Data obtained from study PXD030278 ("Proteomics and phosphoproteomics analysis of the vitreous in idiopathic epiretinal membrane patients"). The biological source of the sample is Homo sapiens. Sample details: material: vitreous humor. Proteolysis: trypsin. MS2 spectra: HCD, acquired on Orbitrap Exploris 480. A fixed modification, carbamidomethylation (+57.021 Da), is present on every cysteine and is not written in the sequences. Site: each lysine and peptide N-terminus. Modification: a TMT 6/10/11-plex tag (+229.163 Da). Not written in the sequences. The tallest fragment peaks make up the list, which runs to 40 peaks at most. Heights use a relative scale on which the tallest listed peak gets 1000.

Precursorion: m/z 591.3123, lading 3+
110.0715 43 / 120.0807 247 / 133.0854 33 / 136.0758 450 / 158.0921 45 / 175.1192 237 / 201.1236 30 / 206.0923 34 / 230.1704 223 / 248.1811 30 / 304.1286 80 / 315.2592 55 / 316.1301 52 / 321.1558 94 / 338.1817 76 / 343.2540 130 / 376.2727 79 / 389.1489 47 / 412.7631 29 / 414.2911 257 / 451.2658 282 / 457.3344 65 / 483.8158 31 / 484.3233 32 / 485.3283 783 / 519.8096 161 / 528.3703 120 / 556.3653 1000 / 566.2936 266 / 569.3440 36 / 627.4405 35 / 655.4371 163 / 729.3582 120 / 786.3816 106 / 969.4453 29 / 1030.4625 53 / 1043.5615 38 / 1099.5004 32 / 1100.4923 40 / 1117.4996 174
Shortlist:
- LAAAVSN[Ammonia-loss]FGYDLYR (more likely than not)
Observed mass: 1770.915 Da
Peak labels: b4 (556.3653), b3 (485.3283), immonium Y (136.0758), y3 (451.2658), y4 (566.2936), b2 (414.2911), immonium F (120.0807), y1 (175.1192), intact tag (230.1704), y9 (1117.4996), b5 (655.4371), b1 (343.2540), a4 (528.3703), y5 (729.3582), y6 (786.3816), y2-17 (321.1558), y2 (338.1817), a3 (457.3344), a1 (315.2592), y8 (1030.4625), y1-17 (158.0921), a5 (627.4405)